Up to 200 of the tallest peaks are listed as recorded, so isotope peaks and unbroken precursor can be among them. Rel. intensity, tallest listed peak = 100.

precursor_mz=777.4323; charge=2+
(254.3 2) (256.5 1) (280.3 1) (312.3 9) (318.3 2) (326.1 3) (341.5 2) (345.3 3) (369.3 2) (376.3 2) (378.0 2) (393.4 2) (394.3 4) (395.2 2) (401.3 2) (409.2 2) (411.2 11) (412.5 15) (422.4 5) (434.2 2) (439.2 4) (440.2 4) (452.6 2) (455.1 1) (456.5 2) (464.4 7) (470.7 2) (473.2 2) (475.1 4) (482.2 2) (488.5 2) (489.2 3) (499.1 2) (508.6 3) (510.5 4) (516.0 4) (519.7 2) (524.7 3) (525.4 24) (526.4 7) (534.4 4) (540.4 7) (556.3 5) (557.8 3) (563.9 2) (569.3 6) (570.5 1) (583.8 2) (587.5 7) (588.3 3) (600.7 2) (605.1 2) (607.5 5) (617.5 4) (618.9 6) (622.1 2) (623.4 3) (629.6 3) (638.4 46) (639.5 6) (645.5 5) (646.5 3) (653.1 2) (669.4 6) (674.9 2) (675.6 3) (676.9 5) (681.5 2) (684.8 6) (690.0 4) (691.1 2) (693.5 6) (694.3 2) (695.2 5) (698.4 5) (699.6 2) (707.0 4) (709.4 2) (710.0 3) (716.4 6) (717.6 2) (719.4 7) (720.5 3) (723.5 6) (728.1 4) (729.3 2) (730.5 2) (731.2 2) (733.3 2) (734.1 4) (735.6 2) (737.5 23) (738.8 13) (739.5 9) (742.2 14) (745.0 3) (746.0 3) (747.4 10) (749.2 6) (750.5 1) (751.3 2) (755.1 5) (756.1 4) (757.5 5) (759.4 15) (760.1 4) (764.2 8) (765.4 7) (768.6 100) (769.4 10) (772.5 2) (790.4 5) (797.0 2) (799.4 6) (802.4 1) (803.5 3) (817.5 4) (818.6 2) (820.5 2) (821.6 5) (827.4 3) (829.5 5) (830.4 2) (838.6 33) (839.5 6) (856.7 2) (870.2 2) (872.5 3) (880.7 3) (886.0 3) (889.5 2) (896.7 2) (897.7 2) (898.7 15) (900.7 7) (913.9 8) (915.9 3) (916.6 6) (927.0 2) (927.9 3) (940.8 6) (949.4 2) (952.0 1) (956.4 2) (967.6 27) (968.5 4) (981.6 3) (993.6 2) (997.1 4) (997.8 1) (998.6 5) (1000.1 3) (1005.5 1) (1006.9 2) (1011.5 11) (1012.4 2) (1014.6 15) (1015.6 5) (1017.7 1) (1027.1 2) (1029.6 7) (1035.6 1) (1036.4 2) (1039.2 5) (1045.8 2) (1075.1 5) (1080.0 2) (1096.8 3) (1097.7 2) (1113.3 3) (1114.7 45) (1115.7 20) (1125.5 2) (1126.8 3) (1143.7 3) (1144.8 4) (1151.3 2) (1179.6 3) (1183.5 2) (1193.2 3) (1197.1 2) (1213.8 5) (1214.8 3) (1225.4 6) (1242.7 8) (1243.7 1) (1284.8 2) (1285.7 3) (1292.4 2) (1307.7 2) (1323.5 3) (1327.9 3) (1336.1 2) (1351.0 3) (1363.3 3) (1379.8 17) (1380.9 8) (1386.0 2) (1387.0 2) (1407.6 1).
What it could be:
1) APTAVFETVLNVHR	strong
Theoretical neutral mass: 1552.8362 Da
Intensity explained: 45%
Bond coverage: 10 of 13
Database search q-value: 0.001
Neutral mass: 1552.850 Da
Ion assignments:
  312.3 y2
  411.2 y3
  525.4 y4
  638.4 y5
  737.5 y6
  838.6 y7
  967.6 y8
  1114.7 y9
  742.2 y13++
  587.5 b6
  716.4 b7
  817.5 b8
  916.6 b9
  1029.6 b10
  1143.7 b11
  1242.7 b12
  1379.8 b13
  394.3 y3-NH3
  422.4 b5-H2O
  698.4 b7-H2O
  799.4 b8-H2O
  1011.5 b10-H2O
  768.6 prec-H2O++
  526.4 y4 M+1
  588.3 b6 M+1
  639.5 y5 M+1
  818.6 b8 M+1
  839.5 y7 M+1
  968.5 y8 M+1
  1012.4 b10-H2O M+1
  1115.7 y9 M+1
  1243.7 b12 M+1
  1380.9 b13 M+1

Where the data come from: Organism: Oncorhynchus mykiss. Conditions of this sample: material: egg; extract: 1% SDS lysate, in-gel trypsin digest. The protease used was trypsin. Setup: LTQ Orbitrap Elite, CID. The fragment scans are low resolution (about ±0.5 m/z).